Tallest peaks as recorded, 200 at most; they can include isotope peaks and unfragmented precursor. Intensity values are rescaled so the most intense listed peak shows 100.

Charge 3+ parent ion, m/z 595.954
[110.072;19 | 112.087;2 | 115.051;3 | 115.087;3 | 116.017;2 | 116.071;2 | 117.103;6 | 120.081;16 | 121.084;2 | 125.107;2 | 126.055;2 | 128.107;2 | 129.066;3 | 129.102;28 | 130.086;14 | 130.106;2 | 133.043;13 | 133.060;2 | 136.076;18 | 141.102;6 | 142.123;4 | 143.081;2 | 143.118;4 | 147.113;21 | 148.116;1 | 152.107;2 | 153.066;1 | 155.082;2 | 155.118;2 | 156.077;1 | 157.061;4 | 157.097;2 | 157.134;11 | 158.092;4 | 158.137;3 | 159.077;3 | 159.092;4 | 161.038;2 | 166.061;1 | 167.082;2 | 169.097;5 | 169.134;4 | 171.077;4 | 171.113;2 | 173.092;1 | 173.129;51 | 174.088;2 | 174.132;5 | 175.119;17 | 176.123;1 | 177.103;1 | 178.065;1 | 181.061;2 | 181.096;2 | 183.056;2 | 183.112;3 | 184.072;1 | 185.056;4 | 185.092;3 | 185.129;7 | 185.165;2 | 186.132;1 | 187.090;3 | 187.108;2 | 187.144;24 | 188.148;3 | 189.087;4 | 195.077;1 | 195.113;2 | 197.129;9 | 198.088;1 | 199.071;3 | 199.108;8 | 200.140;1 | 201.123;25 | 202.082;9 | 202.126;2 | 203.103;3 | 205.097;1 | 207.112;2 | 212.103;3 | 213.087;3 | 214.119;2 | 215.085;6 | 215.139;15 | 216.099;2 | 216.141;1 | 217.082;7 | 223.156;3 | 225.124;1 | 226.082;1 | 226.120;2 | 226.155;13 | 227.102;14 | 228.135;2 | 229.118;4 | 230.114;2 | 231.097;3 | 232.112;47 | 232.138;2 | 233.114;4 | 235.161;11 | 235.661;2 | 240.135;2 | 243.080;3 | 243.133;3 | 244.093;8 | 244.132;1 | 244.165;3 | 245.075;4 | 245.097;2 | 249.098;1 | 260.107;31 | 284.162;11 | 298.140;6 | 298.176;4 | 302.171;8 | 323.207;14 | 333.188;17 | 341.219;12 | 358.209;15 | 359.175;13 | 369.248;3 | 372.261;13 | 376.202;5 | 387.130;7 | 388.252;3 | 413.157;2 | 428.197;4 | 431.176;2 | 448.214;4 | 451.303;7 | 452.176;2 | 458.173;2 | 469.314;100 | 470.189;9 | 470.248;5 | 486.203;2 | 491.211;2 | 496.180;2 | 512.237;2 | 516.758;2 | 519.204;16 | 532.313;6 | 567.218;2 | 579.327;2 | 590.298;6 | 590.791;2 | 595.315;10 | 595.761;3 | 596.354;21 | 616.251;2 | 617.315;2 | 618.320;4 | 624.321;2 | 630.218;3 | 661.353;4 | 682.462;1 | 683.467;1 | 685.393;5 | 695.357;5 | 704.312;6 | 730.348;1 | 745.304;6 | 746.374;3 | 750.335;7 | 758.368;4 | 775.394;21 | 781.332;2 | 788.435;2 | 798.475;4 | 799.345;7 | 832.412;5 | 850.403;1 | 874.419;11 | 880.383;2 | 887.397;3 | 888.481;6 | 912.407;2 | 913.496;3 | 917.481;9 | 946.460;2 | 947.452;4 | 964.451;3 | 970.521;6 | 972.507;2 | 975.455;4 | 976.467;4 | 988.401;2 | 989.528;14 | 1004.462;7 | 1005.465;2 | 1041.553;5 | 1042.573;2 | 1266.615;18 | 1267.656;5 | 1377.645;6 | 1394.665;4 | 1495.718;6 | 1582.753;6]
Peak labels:
469.314,y4
232.112,a2
260.107,b2
129.102,y1-H2O
147.113,y1
519.204,b4
323.207,int(PPK)
130.086,y1-NH3
372.261,y3
359.175,b3
133.043,a1
284.162,y5-NH3++
235.161,y4++
470.189,int(PEAGD)
244.093,int(AGD)
387.130,int(C[Carbamidomethyl]PE)
451.303,y4-H2O
970.521,y9
745.304,b6
298.140,int(PEA)
1041.553,y10
685.393,y6
1267.656,y12
798.475,y7
233.114,a2 M+1
913.496,y8
235.661,y4++ M+1
491.211,a4
458.173,int(C[Carbamidomethyl]PEA)
486.203,int(VC[Carbamidomethyl]PE)
130.106,y1-H2O M+1
148.116,y1 M+1
Suggested sequence: C[Carbamidomethyl]VVC[Carbamidomethyl]PEAGDLTDPPKK
ID confidence: 0.99
Modified residues: carbamidomethylation on C1 and carbamidomethylation on C4
Chemical formula: C75H124N20O26S2
Bond coverage: 11 of 15
Neutral mass: 1784.840 Da

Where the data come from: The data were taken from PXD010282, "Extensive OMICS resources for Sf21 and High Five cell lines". Organisms in this study: Spodoptera frugiperda and Trichoplusia ni. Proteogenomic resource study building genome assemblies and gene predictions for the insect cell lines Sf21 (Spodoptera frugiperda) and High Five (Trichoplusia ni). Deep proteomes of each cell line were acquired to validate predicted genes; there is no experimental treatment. Conditions of this sample: strain: Sf21; material: cells; extract: tryptic peptides, high pH reversed-phase prefractionated; method: MaxQuant Andromeda peak list, HCD FTMS. The digesting enzyme was trypsin. Charge deconvolution was applied to those fragments whose charge was readable.